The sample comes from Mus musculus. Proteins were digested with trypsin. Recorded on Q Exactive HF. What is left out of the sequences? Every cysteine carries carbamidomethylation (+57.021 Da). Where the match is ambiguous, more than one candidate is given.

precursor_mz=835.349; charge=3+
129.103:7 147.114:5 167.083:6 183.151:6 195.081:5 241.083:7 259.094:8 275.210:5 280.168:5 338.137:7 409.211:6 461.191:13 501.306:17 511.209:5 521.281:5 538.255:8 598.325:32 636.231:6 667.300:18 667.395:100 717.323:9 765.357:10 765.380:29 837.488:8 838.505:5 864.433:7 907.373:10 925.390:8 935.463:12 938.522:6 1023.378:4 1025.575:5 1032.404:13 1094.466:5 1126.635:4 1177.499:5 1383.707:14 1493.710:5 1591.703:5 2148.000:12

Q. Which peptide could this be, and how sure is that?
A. EEPLS[Phospho]EEEPCTSTAVPS[Phospho]PEKK, near certain, 99%

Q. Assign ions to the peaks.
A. [(129.103, "y1-H2O"), (147.114, "y1"), (241.083, "b2-H2O"), (259.094, "b2"), (275.210, "y2"), (338.137, "b3-H2O"), (501.306, "y4"), (538.255, "b5-H3PO4"), (636.231, "b5"), (667.300, "b6-H3PO4"), (765.357, "y6"), (837.488, "y8-H3PO4"), (864.433, "y7"), (925.390, "b8-H3PO4"), (935.463, "y8"), (1025.575, "y10-H3PO4"), (1383.707, "y13-H3PO4")]

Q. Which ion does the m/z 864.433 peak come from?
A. Assignment for m/z 864.433: y7, i.e. the last 7 residues (VPSPEKK), charge 1+.

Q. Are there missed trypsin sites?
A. The count is 1, after K20.